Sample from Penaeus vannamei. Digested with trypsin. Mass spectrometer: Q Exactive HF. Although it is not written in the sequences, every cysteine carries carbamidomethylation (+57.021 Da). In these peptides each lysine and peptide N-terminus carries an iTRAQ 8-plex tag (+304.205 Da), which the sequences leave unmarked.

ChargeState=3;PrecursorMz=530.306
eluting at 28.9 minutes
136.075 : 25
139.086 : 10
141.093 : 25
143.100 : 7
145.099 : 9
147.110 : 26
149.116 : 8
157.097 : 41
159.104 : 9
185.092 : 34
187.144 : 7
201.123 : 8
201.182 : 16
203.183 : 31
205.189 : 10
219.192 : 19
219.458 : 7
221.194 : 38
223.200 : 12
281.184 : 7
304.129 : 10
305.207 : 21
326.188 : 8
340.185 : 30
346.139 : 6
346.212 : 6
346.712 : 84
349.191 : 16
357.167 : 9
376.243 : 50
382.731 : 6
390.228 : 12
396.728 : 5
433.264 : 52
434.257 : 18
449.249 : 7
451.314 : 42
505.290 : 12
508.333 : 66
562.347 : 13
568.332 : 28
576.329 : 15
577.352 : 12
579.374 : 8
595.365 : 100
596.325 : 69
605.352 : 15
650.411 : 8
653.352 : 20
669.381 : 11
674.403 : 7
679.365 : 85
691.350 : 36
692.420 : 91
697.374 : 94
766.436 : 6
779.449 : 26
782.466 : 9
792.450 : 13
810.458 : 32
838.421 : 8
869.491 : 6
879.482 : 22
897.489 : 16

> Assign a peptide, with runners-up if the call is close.
AGYTLSPSGK
Confidence in the match: 99%
Other possibilities: none found

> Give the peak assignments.
136.075 imm. Y, 157.097 internal SP-CO, 185.092 internal SP, 201.123 internal LS, 305.207 intact tag, 346.712 y4^2, 376.243 b1, 390.228 y5^2, 433.264 b2, 451.314 y1, 508.333 y2, 568.332 a3, 577.352 y3-H2O, 595.365 y3, 596.325 b3, 669.381 a4, 674.403 y4-H2O, 679.365 b4-H2O, 692.420 y4, 697.374 b4, 779.449 y5, 782.466 a5, 792.450 b5-H2O, 810.458 b5, 869.491 a6, 879.482 b6-H2O, 897.489 b6

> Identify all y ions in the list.
y1, y2, y3, y4 and y5.

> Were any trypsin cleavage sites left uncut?
Missed sites: 0.

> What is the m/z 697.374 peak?
m/z 697.374 represents b4, namely the first 4 residues (AGYT), charge 1+.